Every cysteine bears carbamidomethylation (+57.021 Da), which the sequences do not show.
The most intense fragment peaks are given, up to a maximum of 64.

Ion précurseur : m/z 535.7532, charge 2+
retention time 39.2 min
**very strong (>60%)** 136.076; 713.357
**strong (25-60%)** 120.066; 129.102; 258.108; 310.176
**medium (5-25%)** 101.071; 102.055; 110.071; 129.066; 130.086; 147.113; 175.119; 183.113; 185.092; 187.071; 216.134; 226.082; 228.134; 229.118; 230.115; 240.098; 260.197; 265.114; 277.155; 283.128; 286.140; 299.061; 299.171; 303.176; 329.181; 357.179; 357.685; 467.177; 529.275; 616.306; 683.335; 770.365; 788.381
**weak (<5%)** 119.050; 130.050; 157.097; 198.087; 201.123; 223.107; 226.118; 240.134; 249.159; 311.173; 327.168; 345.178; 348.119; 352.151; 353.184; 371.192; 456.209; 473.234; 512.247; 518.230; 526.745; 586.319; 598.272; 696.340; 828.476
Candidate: SKEQLN(deam)SYT
Confidence: confident, 99%
Formula: C45H71N11O19; Mass error: -0.9 ppm; Intensity explained: 35%; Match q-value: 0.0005; Species: Mus musculus; Order taken from the database: S1-K2, N6-S7
Assigned peaks: Y immonium (136.076), y1 (120.066), y1-18 (102.055), y2 (283.128), b2 (216.134), int QLN(deam) (357.179), y2-18 (265.114), b7 (788.381), b7-18 (770.365), Q immonium (101.071), y4-18 (467.177), b6-18 (683.335), b5 (586.319), y3-18 (352.151), b4 (473.234), b3-18 (327.168), int EQL (371.192), y5 (598.272), b4-17 (456.209), int EQL-18 (353.184), b3 (345.178), prec-18^2 (526.745)

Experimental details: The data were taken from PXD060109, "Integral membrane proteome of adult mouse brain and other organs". Taxonomy: Mus musculus. Sample details: genotype: wild type; material: forebrain; extract: integral membrane fraction (carbonate-extracted); time: adult. Enzymatic digestion was performed using trypsin.